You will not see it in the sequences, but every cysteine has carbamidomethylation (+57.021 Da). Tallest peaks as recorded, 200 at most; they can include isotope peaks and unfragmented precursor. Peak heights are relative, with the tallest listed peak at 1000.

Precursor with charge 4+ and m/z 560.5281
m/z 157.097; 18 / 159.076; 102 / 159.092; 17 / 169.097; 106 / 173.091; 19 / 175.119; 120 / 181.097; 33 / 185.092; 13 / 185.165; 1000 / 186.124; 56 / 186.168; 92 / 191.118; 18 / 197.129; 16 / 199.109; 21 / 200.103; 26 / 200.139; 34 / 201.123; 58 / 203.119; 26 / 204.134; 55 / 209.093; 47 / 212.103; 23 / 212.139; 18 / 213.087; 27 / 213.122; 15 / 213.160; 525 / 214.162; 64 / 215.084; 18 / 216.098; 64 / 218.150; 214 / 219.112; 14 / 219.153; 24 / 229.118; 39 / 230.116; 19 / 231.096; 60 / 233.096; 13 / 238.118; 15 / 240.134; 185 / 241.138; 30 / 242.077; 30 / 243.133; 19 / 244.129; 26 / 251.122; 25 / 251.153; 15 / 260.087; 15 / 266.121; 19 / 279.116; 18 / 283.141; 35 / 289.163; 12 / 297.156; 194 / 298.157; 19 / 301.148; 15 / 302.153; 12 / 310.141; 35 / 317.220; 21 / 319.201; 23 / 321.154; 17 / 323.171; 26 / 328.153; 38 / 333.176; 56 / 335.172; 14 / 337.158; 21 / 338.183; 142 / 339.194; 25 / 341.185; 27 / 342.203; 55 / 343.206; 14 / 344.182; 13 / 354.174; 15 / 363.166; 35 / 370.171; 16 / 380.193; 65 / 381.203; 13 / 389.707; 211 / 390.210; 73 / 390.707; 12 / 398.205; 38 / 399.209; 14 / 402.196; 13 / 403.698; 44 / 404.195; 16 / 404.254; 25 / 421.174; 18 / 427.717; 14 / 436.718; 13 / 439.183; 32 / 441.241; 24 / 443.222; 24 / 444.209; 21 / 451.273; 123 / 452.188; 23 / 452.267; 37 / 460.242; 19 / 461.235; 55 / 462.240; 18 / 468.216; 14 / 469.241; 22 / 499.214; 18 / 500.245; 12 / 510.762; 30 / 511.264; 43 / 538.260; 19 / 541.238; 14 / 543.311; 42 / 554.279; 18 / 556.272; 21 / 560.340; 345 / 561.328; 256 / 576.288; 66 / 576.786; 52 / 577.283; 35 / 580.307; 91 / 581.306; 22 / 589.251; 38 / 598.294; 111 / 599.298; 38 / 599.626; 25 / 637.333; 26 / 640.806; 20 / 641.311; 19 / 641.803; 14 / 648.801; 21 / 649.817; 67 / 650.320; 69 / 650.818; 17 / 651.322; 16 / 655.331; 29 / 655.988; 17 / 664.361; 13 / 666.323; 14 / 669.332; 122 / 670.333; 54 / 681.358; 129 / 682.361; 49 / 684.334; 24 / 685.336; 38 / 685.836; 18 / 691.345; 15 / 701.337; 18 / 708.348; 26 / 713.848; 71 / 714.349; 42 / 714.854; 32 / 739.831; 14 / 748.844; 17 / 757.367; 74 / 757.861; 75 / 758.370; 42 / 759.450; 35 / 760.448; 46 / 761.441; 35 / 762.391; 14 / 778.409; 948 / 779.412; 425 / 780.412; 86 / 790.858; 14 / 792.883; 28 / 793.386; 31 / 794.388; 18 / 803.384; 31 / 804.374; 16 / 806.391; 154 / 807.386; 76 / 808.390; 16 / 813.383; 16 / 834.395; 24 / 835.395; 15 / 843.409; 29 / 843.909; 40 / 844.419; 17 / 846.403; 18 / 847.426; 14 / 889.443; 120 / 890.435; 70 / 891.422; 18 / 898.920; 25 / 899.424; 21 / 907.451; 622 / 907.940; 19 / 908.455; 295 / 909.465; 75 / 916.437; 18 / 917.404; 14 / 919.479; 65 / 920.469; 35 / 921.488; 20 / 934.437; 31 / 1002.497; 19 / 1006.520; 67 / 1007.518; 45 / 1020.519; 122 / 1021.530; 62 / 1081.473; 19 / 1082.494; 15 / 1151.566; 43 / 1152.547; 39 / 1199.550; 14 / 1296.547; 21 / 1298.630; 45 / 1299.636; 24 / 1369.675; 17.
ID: GTVPAQTASGAFMTLHAHQDAK
Reliability: 99%
Alternative assignments: none found
Modifications: none
Formula: C96H151N29O31S
Error: -0.8 ppm
Explained intensity: 28%
Backbone bonds with an ion: 16 of 21
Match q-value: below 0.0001
Fragment matches: 159.076 b2; 200.103 y5^3; 200.139 y2-H2O; 201.123 y2-NH3; 216.098 int. ASG; 218.150 y2; 219.153 y2 isotope; 240.134 b3-H2O; 241.138 b3-H2O isotope; 283.141 int. AQT-H2O; 297.156 int. PAQ; 298.157 int. PAQ isotope; 301.148 int. AQT; 333.176 y3; 335.172 y6^2; 363.166 int. SGAF; 398.205 int. PAQT; 399.209 int. PAQT isotope; 403.698 y7^2; 443.222 y4-H2O; 444.209 y4-NH3; 452.188 int. AHQD; 460.242 y8^2; 461.235 y4; 462.240 y4 isotope; 469.241 int. PAQTA; 510.762 y9^2; 556.272 prec-NH3^4; 576.288 y10^2; 576.786 y10^2 isotope; 577.283 y10^2 2nd isotope; 598.294 y5; 599.298 y5 isotope; 637.333 b7-H2O; 640.806 y11-H2O^2; 641.311 y11-H2O^2 isotope; 649.817 y11^2; 650.320 y11^2 isotope; 650.818 y11^2 2nd isotope; 651.322 y11^2 3rd isotope; 655.331 b7; 669.332 y6; 670.333 y6 isotope; 685.336 y12^2; 685.836 y12^2 isotope; 713.848 y13^2; 714.349 y13^2 isotope; 714.854 y13^2 2nd isotope; 748.844 y14-NH3^2; 757.367 y14^2; 792.883 y15^2; 793.386 y15^2 isotope; 806.391 y7; 807.386 y7 isotope; 808.390 y7 2nd isotope; 834.395 y16-H2O^2; 843.409 y16^2; 843.909 y16^2 isotope; 898.920 y17-NH3^2; 899.424 y17-NH3^2 isotope; 919.479 y8; 934.437 y18-NH3^2; 1002.497 y9-H2O; 1020.519 y9; 1021.530 y9 isotope; 1151.566 y10; 1298.630 y11; 1299.636 y11 isotope; 1369.675 y12
Probable co-eluting peptide: LVEPTEIYR, 2+, precursor 560.31. Ions: 175.119 y1; 213.160 b2; 338.183 y2; 342.203 b3; 580.307 y4; 681.358 y5; 778.409 y6; 907.451 y7; 1006.520 y8

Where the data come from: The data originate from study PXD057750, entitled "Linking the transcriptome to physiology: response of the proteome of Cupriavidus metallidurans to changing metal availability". Taxonomy: Cupriavidus metallidurans CH34. Recorded for this sample: medium: Tris-buffered mineral salt medium with sodium gluconate. Peptides were produced with trypsin as the protease. How were the spectra acquired? On Orbitrap Exploris 480, using HCD.